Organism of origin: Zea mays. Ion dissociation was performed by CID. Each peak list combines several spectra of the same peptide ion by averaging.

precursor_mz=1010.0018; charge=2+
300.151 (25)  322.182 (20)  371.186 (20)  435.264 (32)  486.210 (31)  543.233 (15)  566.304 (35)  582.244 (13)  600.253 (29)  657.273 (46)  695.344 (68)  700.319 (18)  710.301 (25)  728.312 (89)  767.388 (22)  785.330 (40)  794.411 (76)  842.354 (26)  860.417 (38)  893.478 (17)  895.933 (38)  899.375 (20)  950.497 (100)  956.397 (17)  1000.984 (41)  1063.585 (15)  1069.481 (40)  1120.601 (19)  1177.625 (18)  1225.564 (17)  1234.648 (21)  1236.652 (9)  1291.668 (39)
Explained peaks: 322.182 = y2+; 435.264 = y3+; 566.304 = y4+; 695.344 = y5+; 794.411 = y6+; 893.478 = y7+; 950.497 = y8+; 1063.585 = y9+; 1120.601 = y10+; 1177.625 = y11+; 1234.648 = y12+; 1291.668 = y13+; 767.388 = y17++; 860.417 = y19++; 895.933 = y20++; 300.151 = b3+; 371.186 = b4+; 486.210 = b5+; 543.233 = b6+; 600.253 = b7+; 657.273 = b8+; 728.312 = b9+; 785.330 = b10+; 842.354 = b11+; 899.375 = b12+; 956.397 = b13+; 1069.481 = b14+; 1225.564 = b16+; 582.244 = b7-H2O+; 710.301 = b9-H2O+; 700.319 = a9+; 1000.984 = parent-H2O++
ID: DLAADGGGAGGGGIGVVEMLFR
Chance of being right: 0.99
Modified residues: none; Calculated monoisotopic mass: 2017.9891 Da; Bond coverage: 19 of 21; Order not shown by the fragments: D1-L2, F21-R22